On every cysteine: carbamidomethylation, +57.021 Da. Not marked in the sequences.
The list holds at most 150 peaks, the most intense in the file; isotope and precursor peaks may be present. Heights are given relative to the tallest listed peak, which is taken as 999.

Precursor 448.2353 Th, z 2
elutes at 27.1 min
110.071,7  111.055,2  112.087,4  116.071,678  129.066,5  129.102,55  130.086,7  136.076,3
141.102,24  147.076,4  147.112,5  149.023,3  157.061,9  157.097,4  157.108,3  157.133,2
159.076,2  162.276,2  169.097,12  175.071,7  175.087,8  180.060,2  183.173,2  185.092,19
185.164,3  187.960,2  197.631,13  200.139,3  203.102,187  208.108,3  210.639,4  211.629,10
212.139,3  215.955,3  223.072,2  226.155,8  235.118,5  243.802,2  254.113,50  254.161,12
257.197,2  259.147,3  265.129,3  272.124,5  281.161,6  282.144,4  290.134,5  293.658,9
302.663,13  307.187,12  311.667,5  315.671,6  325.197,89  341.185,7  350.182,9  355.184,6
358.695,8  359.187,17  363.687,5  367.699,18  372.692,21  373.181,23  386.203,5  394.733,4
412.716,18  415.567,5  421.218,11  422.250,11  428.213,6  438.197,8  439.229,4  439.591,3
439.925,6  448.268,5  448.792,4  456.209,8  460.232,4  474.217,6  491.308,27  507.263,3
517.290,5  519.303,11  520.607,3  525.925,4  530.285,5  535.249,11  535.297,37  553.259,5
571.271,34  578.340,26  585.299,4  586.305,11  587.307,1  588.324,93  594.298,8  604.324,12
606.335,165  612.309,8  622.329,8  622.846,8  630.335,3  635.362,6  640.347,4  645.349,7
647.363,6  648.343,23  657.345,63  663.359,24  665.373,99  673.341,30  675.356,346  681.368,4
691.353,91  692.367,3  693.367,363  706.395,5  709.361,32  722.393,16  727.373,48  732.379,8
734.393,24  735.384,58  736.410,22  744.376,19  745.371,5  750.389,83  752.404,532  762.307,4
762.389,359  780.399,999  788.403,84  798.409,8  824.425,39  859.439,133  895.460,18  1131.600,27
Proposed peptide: APRPPSSSP
Chance of being right: 99%
Monoisotopic mass: 894.4559 Da
Precursor mass error: +0.1 ppm
Share of listed intensity explained: 78%
Backbone bonds with an ion: 8 of 8
Neutral mass: 894.456 Da
Assignments: [(112.087, "imm R-NH3"), (116.071, "y1"), (141.102, "a2"), (147.076, "int. SS-CO"), (157.061, "int. SS-H2O"), (169.097, "b2"), (175.071, "int. SS"), (185.092, "y2-H2O"), (203.102, "y2"), (211.629, "b4(2+)"), (254.161, "int. PR"), (272.124, "y3-H2O"), (282.144, "int. PPS"), (290.134, "y3"), (307.187, "b3-H2O"), (325.197, "b3"), (355.184, "y7-H2O(2+)"), (412.716, "y8(2+)"), (422.250, "b4"), (439.229, "p-H2O(2+)"), (448.268, "int. PRPP"), (456.209, "y5-H2O"), (474.217, "y5"), (491.308, "a5"), (519.303, "b5"), (535.297, "int. PRPPS"), (553.259, "y6-H2O"), (571.271, "y6"), (578.340, "a6"), (588.324, "b6-H2O"), (606.335, "b6"), (622.329, "int. PRPPSS"), (665.373, "a7"), (675.356, "b7-H2O"), (693.367, "b7"), (709.361, "y7-H2O"), (727.373, "y7"), (752.404, "a8"), (762.389, "b8-H2O"), (780.399, "b8"), (824.425, "y8"), (895.460, "p")]

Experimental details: Source species: Homo sapiens. Conditions of this sample: strain: Jurkat; material: cells; health: T-cell acute lymphoblastic leukemia; treatment: lysis with Triton X-100; dose: 0.113% (w/v); detergent concentration: high relative to critical micelle concentration; extract: HLA class I immunoprecipitation (W6/32); fraction: pooled odd fractions. No protease step here; the peptides were measured undigested. Measured on Orbitrap Fusion Lumos.